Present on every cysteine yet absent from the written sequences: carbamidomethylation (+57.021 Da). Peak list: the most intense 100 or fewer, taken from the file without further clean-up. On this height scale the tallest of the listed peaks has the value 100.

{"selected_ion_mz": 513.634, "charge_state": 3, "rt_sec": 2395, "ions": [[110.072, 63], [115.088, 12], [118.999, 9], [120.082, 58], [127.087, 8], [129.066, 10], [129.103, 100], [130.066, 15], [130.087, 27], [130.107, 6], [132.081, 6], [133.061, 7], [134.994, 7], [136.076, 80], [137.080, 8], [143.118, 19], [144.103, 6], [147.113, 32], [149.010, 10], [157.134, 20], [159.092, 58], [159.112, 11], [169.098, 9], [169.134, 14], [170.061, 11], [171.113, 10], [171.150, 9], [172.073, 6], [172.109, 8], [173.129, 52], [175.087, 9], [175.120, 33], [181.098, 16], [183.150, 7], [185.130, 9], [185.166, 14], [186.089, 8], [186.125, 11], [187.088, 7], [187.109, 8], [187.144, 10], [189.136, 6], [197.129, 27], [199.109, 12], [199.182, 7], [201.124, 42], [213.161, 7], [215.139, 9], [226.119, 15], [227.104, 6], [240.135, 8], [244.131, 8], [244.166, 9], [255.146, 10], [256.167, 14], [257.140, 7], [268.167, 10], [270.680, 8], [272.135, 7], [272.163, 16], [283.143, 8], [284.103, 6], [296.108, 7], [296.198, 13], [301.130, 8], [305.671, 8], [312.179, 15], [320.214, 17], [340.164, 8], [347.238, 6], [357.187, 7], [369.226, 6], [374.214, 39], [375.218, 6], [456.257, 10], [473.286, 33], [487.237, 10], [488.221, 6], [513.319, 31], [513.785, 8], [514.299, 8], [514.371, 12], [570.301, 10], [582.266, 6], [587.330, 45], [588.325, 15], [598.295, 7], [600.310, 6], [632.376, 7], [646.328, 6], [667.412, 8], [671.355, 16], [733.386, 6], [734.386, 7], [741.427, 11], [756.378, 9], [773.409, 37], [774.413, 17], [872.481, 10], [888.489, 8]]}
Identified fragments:
imm W	159.092
y1-NH3	172.109
y1	189.136
b2-H2O	226.119
b2-NH3	227.104
b2	244.131
PVV internal	296.198
y3-NH3	357.187
y3	374.214
y3 M+1	375.218
y4-NH3	456.257
y4	473.286
y5-NH3	570.301
y5	587.330
b6	667.412
y6-NH3	756.378
y6	773.409
y6 M+1	774.413
y7	872.481
Candidates, best first:
#1 DKKPVVVWNVGQR[+14.0157] (prob. 85%)
Modified residues: methylation on R13 | Formula: C70H115N21O18 | Calculated mass: 1537.8729 Da | Intensity explained: 22% | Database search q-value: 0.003 | Observed mass: 1537.880 Da

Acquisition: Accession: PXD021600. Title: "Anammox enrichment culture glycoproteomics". Species in the dataset: Candidatus Kuenenia stuttgartensis and Candidatus Brocadia sapporoensis. Conditions of this sample: material: enrichment culture biomass. Enzymatic digestion was performed using trypsin. The instrument in this experiment was Q Exactive; ions were fragmented by HCD.